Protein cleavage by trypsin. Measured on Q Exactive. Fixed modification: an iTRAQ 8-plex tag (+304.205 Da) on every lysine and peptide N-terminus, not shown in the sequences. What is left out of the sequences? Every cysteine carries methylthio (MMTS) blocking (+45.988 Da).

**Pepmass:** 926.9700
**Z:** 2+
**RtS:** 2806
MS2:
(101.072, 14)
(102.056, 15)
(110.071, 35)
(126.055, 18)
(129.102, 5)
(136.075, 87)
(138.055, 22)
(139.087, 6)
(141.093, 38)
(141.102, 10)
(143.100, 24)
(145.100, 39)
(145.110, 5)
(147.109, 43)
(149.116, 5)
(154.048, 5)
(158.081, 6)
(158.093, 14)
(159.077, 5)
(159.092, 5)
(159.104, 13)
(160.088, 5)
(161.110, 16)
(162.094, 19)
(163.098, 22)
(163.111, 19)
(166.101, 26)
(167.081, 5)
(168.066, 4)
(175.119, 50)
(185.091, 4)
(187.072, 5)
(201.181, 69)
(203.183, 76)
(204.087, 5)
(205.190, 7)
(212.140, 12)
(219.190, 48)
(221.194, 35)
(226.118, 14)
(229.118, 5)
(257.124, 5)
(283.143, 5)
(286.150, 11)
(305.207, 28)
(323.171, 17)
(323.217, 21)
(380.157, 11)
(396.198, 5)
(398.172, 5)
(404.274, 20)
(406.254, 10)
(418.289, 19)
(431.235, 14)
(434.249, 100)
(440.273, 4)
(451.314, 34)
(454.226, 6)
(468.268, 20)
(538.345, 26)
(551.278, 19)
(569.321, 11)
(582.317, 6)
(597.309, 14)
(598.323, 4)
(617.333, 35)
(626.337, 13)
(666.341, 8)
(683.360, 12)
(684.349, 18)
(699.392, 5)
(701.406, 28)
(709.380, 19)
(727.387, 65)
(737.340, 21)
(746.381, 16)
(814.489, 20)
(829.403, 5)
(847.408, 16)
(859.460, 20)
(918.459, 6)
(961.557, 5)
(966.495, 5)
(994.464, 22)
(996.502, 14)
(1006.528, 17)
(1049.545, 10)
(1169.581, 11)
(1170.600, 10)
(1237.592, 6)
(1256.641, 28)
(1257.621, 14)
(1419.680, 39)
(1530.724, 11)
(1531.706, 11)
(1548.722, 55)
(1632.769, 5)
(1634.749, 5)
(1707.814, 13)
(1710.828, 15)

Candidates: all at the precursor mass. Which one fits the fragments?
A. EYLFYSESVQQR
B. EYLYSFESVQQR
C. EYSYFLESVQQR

It's C: EYSYFLESVQQR. Ion matches (b and y): 8 for A, 8 for B and 14 for C.

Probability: 0.99
Annotated peaks: 434.249 b1, 136.075 imm. Y, 175.119 y1, 1419.680 y11, 617.333 y5, 1256.641 y10, 994.464 b5, 859.460 y7, 684.349 b3, 1006.528 y8, 746.381 y6, 847.408 b4, 102.056 imm. E, 431.235 y3, 101.072 imm. Q, 597.309 b2, 158.093 y1-17, 380.157 int(SYF-18), 569.321 a2, 1169.581 y9, 286.150 y2-17, 406.254 a1, 666.341 b3-18, 918.459 precursor-17^2+, 829.403 b4-18, 398.172 int(SYF)